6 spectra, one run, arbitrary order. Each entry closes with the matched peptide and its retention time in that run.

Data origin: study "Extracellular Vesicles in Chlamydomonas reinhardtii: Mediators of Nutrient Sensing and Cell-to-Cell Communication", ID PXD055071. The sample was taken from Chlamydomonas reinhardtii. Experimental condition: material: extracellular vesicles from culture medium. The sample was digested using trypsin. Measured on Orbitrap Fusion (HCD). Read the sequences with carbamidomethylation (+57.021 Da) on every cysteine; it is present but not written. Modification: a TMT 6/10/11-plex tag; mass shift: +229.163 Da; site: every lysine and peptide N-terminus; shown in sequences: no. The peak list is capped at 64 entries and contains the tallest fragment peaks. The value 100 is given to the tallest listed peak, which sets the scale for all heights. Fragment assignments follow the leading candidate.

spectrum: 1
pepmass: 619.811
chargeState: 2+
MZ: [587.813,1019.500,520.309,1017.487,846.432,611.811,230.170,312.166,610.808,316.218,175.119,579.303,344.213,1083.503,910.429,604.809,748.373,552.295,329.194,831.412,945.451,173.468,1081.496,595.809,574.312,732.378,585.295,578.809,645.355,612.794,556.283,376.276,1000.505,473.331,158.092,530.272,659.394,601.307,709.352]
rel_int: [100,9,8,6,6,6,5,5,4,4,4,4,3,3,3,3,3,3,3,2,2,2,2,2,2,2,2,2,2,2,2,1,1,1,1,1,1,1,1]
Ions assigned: y(1) (175.119) | y(3) (329.194) | y(5) (530.272) | y(6) (601.307) | y(7) (748.373) | b(1) (344.213) | b(4) (709.352) | b(6) (910.429) | y(1)-NH3 (158.092) | y(3)-NH3 (312.166) | y(8)-CH4SO (831.412) | b(4)-CH4SO (645.355) | b(6)-CH4SO (846.432) | b(8)-CH4SO (1000.505) | a(1) (316.218) | p-CH4SO^2+ (587.813) | p-H2O^2+ (610.808) | whole tag (230.170)
Ranked matches: {"NM[Oxidation]FASNPGR": "99%"}
Eluted at 13.4 min

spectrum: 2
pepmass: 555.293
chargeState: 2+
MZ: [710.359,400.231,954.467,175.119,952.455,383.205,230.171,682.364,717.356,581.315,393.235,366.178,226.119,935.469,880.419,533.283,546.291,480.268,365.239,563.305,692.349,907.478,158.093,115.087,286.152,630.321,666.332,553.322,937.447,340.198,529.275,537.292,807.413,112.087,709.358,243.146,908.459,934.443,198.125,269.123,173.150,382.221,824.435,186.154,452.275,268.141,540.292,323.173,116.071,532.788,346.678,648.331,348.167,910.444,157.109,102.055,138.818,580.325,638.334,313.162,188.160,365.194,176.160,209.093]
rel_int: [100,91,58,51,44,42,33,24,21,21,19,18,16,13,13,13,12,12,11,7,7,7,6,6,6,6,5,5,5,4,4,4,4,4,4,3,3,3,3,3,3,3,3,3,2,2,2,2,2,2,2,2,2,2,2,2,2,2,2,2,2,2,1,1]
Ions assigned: y(1) (175.119) | y(3) (400.231) | y(4) (529.275) | y(5) (630.321) | y(6) (717.356) | b(1) (393.235) | b(2) (480.268) | b(3) (581.315) | b(4) (710.359) | b(5) (807.413) | b(6) (935.469) | y(1)-H2O (157.109) | y(1)-NH3 (158.093) | y(2)-NH3 (286.152) | y(3)-H2O (382.221) | y(3)-NH3 (383.205) | b(3)-H2O (563.305) | b(4)-H2O (692.349) | a(1) (365.239) | a(2) (452.275) | a(3) (553.322) | a(4) (682.364) | a(6) (907.478) | p-H2O^2+ (546.291) | internal-PQ-CO (198.125) | internal-PQ (226.119) | E immonium (102.055) | R-NH3 immonium (112.087) | whole tag (230.171)
Ranked matches: {"YSTEPQR": "99%"}
Eluted at 6.3 min

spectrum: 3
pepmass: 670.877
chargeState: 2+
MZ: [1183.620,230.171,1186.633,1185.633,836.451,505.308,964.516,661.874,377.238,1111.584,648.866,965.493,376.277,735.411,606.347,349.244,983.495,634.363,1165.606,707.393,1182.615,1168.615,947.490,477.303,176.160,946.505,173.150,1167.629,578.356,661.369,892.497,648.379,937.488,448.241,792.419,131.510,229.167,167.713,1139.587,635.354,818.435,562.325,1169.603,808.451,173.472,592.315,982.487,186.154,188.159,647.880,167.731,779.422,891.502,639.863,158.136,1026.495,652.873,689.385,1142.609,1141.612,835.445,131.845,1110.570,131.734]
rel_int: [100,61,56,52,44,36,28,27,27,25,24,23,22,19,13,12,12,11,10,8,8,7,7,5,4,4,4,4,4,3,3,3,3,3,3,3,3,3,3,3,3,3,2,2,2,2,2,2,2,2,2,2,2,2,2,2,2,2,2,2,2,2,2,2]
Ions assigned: y(1) (376.277) | y(3) (634.363) | y(4) (735.411) | y(6) (964.516) | b(1) (377.238) | b(3) (606.347) | b(4) (707.393) | b(5) (836.451) | b(6) (965.493) | y(6)-H2O (946.505) | y(6)-NH3 (947.490) | b(4)-H2O (689.385) | b(5)-H2O (818.435) | a(1) (349.244) | a(2) (477.303) | a(3) (578.356) | a(6) (937.488) | p-H2O^2+ (661.874) | whole tag (230.171)
Ranked matches: {"FQTTEEK": "98%"}
Eluted at 13.5 min

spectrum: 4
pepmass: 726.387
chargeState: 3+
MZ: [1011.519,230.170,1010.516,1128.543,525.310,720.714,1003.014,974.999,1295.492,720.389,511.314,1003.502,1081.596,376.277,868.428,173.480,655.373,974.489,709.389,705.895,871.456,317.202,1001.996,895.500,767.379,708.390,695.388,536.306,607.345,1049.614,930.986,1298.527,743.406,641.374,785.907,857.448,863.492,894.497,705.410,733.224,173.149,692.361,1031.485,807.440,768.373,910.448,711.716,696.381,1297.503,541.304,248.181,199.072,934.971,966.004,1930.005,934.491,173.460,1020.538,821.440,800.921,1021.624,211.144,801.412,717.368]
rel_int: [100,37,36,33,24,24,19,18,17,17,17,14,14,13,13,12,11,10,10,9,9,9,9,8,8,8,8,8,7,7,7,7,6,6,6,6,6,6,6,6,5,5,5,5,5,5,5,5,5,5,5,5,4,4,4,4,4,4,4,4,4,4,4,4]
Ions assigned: y(1) (376.277) | y(2) (536.306) | y(3) (607.345) | y(4) (767.379) | y(5) (868.428) | y(6) (1031.485) | y(7) (1128.543) | y(8)^2+ (743.406) | y(10)^2+ (857.448) | y(11)^2+ (930.986) | b(1) (317.202) | b(4) (692.361) | b(5) (1049.614) | b(5)^2+ (525.310) | b(7)^2+ (655.373) | b(8)^2+ (705.895) | b(9)^2+ (785.907) | b(10)^2+ (821.440) | a(5) (1021.624) | p-H2O^3+ (720.389) | p-NH3^3+ (720.714) | whole tag (230.170)
Ranked matches: {"SFNNKPYTCACK": "99%"}
Eluted at 16.0 min

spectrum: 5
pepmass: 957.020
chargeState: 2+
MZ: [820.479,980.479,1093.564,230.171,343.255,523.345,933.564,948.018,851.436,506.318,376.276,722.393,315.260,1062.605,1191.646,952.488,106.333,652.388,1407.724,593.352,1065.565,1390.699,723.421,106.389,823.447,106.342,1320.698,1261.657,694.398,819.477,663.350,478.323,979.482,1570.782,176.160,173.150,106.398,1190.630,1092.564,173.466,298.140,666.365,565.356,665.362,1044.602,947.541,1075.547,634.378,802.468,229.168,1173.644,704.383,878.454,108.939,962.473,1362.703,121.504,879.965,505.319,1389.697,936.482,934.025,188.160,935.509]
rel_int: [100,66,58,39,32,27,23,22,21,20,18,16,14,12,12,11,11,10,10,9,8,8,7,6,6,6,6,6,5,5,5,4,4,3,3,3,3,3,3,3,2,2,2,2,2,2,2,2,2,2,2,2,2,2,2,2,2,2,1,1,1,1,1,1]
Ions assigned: y(1) (376.276) | y(2) (523.345) | y(3) (652.388) | y(4) (723.421) | y(5) (820.479) | y(6) (933.564) | y(7) (1062.605) | y(8) (1191.646) | y(9) (1320.698) | y(10) (1407.724) | y(11) (1570.782) | b(1) (343.255) | b(2) (506.318) | b(3) (593.352) | b(4) (722.393) | b(5) (851.436) | b(6) (980.479) | b(7) (1093.564) | b(9) (1261.657) | b(10) (1390.699) | y(3)-H2O (634.378) | y(5)-H2O (802.468) | y(7)-H2O (1044.602) | y(8)-H2O (1173.644) | b(4)-H2O (704.383) | b(6)-H2O (962.473) | b(7)-H2O (1075.547) | a(1) (315.260) | a(2) (478.323) | a(3) (565.356) | a(4) (694.398) | a(5) (823.447) | a(6) (952.488) | a(7) (1065.565) | a(10) (1362.703) | p-H2O^2+ (948.018) | internal-PAE (298.140) | whole tag (230.171)
Ranked matches: {"LYSEEELPAEFK": "99%"}
Eluted at 28.7 min

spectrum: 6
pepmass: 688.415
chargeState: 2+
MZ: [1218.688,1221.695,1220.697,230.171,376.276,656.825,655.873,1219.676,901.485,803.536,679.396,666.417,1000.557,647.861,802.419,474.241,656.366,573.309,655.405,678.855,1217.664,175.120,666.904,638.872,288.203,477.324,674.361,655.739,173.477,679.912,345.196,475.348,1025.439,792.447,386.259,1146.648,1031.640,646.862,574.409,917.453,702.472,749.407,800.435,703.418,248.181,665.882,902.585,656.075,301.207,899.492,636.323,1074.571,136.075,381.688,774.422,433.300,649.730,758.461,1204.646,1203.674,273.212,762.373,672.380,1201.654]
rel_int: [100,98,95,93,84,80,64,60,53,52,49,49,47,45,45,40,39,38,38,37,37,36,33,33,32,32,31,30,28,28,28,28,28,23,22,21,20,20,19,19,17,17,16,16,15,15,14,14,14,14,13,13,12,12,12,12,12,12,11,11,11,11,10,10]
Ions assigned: y(1) (376.276) | y(2) (475.348) | y(3) (574.409) | y(4) (702.472) | y(6) (902.585) | y(7) (1031.640) | b(1) (345.196) | b(2) (474.241) | b(3) (573.309) | b(4) (674.361) | b(5) (802.419) | b(6) (901.485) | b(7) (1000.557) | a(5) (774.422) | p-H2O^2+ (679.396) | p-NH3^2+ (679.912) | whole tag (230.171)
Ranked matches: {"DEVTQVVK": "99%"}
Eluted at 16.3 min